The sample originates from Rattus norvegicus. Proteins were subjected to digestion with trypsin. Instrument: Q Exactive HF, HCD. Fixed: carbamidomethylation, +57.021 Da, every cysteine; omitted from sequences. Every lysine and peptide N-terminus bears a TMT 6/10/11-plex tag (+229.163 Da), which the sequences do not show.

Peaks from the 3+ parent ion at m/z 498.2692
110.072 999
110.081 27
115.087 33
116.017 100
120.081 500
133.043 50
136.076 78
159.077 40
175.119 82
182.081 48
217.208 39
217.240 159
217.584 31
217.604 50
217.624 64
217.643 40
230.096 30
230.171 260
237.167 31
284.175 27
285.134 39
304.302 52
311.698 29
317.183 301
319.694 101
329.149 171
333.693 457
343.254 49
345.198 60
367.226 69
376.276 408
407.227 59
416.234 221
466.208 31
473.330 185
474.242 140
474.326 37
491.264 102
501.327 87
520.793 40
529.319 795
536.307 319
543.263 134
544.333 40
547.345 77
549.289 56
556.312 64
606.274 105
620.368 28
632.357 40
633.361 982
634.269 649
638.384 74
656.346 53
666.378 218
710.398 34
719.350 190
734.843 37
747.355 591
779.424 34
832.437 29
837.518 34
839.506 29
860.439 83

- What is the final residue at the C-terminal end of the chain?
  Lysine (K)

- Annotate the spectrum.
  C(cam) immonium	133.04
tag ion	230.17
y3^2	317.18
b1	345.20
y1	376.28
b2	474.24
y2	536.31
a3	606.27
y3	633.36
b3	634.27
b4	747.36
b5	860.44

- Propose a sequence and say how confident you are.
  DECLLPCK
Conf.: confident

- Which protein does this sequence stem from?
  Nuclear protein localization protein 4 homolog (Nploc4, Q9ES54), residues 397 to 404.